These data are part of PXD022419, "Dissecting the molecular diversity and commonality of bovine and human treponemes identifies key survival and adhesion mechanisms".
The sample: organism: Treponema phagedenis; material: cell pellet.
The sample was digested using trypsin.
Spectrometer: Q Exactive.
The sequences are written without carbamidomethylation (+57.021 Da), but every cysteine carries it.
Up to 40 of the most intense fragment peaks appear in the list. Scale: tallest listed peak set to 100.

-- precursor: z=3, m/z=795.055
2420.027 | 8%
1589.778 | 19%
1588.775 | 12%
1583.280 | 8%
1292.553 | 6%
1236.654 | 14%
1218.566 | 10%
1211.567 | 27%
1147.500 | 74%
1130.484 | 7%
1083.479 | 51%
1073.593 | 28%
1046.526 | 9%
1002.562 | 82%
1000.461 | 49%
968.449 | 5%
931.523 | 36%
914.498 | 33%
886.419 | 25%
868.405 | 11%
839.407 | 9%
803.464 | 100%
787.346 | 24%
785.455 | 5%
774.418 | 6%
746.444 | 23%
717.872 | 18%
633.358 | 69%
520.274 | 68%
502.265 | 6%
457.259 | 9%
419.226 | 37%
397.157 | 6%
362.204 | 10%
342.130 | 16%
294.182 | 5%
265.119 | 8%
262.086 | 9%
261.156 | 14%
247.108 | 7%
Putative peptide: KETSPEDVGGM[+15.9949]YAAQGILTGTGGK
ID confidence: 99%
Modifications: oxidation on M11 | Chemical formula: C100H163N27O38S | Theoretical neutral mass: 2382.1373 Da | Cleavages seen: 14 of 23 | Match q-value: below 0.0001 | Protein match: Pyruvate, phosphate dikinase (ppdK, A0A0B7GVS2) | Location: 446-469 | Precursor neutral mass: 2382.143 Da | Residues whose order the peaks leave open: K1-D7, G22-K24
Ion assignments: 803.46 (y9); 1002.56 (y11); 1147.50 (b11); 633.36 (y7); 520.27 (y6); 1000.46 (b10); 419.23 (y5); 931.52 (y10); 914.50 (y10-NH3); 1073.59 (y12); 886.42 (b8); 787.35 (b7); 746.44 (y8); 342.13 (internal-PED); 1236.65 (y13); 261.16 (y3); 868.41 (b8-H2O); 362.20 (y4); 262.09 (internal-GGM[+15.9949]); 457.26 (y10-H2O^2); 502.27 (y6-H2O); 1292.55 (b12-H2O); 785.46 (y9-H2O)